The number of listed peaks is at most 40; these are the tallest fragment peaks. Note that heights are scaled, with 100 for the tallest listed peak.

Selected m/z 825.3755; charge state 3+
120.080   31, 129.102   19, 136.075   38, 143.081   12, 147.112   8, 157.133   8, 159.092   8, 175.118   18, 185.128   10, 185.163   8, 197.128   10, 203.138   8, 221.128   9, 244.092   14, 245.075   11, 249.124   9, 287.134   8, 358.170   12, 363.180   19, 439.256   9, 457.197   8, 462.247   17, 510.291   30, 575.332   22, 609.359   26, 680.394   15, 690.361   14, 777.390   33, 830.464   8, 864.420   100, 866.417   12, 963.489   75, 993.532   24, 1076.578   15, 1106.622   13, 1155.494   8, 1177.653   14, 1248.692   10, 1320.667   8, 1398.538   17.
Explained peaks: 175.118 y1 +R; 363.180 y3 +GM; 462.247 y4 +V; 575.332 y5 +I; 690.361 y6 +D; 777.390 y7 +S; 864.420 y8 +S; 963.489 y9 +V; 1076.578 y10 +I; 143.081 b2 +AA; 457.197 b5 +ANE; 1398.538 b13; 244.092 internal NE; 245.075 internal ED; 120.080 immonium F; 136.075 immonium Y
Leading candidate: AAANESFGYNEDEIVSSDIVGMR 99%
Mods: none
Elemental formula: C104H160N28O40S
Calculated mass: 2473.1067 Da
Error: -0.8 ppm
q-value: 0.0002
Neutral mass: 2473.105 Da

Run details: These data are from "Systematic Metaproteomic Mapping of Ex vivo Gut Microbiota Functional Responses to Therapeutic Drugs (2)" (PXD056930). Digestion enzyme: trypsin. Mass spectrometer: Orbitrap Exploris 480. Fragmentation method: HCD.